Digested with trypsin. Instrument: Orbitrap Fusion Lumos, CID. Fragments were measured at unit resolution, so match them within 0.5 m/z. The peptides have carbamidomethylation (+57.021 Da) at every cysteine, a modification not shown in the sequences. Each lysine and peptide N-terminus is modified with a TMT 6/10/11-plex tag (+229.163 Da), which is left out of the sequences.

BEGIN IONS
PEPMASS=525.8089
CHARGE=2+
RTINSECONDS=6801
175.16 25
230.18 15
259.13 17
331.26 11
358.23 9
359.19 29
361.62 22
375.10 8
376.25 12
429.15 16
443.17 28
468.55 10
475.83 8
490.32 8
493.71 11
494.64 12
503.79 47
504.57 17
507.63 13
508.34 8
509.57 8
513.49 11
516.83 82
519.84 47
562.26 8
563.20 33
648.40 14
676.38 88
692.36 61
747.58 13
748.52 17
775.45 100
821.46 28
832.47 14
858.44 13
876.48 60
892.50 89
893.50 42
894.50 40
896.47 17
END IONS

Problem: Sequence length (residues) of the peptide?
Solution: Residues: 7.

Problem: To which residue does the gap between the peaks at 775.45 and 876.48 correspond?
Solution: With a residue mass of 101.05, threonine (T) matches the gap of 101.03.

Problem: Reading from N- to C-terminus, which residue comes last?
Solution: It is arginine (R).

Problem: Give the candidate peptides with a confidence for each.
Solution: EGFIVTR, 0.95

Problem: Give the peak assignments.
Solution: 775.45 is b5; 676.38 is b4; 516.83 is precursor-H2O 2+; 692.36 is y6; 876.48 is b6; 563.20 is b3; 359.19 is b1; 175.16 is y1; 259.13 is y2-NH3; 648.40 is a4; 858.44 is b6-H2O; 331.26 is a1; 358.23 is y3-NH3; 375.10 is y3

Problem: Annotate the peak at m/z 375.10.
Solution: At m/z 375.10: y3, corresponding to the last 3 residues (VTR), charge 1+.

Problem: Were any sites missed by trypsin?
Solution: Missed cleavages: none.